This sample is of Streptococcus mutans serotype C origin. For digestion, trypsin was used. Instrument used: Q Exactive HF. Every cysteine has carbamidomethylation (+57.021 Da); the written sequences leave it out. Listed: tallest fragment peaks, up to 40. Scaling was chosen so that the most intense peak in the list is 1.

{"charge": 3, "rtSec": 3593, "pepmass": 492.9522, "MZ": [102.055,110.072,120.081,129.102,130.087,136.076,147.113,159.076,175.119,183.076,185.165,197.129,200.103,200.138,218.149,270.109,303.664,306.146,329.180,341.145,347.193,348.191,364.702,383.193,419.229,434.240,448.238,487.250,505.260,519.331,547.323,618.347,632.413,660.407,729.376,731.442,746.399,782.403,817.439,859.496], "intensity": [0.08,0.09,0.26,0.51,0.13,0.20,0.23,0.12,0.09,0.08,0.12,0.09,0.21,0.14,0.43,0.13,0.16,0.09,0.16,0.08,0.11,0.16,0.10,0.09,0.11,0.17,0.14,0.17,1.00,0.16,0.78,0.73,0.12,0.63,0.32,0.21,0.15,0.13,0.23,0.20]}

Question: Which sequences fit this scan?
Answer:
1. KASFLLAQLGTEAK, high, 99%

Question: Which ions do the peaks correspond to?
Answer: 102.055 (immonium E), 120.081 (immonium F), 129.102 (y1-H2O), 130.087 (y1-NH3), 147.113 (y1), 159.076 (int AS), 200.103 (int AQ), 200.138 (b2), 218.149 (y2), 306.146 (int ASF), 329.180 (y3-H2O), 347.193 (y3), 348.191 (int SFL), 364.702 (y7-H2O^2), 419.229 (int ASFL), 434.240 (b4), 448.238 (y4), 487.250 (y5-H2O), 505.260 (y5), 519.331 (a5), 547.323 (b5), 618.347 (y6), 632.413 (a6), 660.407 (b6), 729.376 (y7-NH3), 731.442 (b7), 746.399 (y7), 817.439 (y8), 859.496 (b8)

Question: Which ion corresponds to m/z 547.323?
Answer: The peak at m/z 547.323 is b5: the first 5 residues (KASFL), charge 1+.